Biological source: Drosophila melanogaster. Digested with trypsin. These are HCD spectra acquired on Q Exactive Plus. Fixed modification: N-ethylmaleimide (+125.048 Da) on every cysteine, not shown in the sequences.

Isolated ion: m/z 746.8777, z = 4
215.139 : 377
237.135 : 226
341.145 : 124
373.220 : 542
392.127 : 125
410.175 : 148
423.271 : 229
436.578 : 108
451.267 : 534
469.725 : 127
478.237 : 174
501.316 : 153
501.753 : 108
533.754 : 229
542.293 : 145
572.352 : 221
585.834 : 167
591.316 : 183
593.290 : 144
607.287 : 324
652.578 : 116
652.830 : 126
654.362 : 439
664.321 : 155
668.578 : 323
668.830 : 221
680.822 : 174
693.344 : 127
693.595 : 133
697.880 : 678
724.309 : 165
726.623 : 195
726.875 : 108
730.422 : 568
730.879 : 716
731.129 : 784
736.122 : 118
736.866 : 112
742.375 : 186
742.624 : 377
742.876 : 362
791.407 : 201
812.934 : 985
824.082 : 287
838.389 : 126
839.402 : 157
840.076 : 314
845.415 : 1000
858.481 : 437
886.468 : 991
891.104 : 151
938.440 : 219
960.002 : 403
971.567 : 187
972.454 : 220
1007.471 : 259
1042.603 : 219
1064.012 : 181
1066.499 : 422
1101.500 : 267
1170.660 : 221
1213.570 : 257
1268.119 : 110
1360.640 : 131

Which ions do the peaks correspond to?
y3+ +PTR 373.220
y4+ +K 501.316
y5+ +A 572.352
y7+ +GT 730.422
y8+ +Q 858.481
y9+ +I 971.567
y10+ +A 1042.603
y11+ +Q 1170.660
y11++ 585.834
y12++ +H 654.362
y12+++ 436.578
y13++ +S 697.880
y15++ +MV 812.934
y15+++ 542.293
y16++ +F 886.468
y16+++ 591.316
y17++ +F 960.002
y22+++ 845.415
y23+++ +H 891.104
y23++++ 668.578
y24++++ +V 693.344
b2+ +TI 215.139
b4+ +VH 451.267
b7+ +PNE 791.407
b8+ +M[Oxidation] 938.440
b8++ 469.725
b9+ +Q 1066.499
b9++ 533.754
b10+ +F 1213.570
b10++ 607.287
b11+ +F 1360.640
b11++ 680.822
b17++ 1007.471
b18++ +I 1064.012
a4+ 423.271
prec-CH4SO++++ 730.879
prec-H2O++++ 742.375
prec-NH3++++ 742.624
int VH 237.135
int PNE 341.145
y23++++ isotope 668.830
y24++++ isotope 693.595
prec-CH4SO++++ isotope 731.129
prec-NH3++++ isotope 742.876

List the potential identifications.
TIVHPNEM[Oxidation]QFFMVSHQAIQGTAKPTR 99%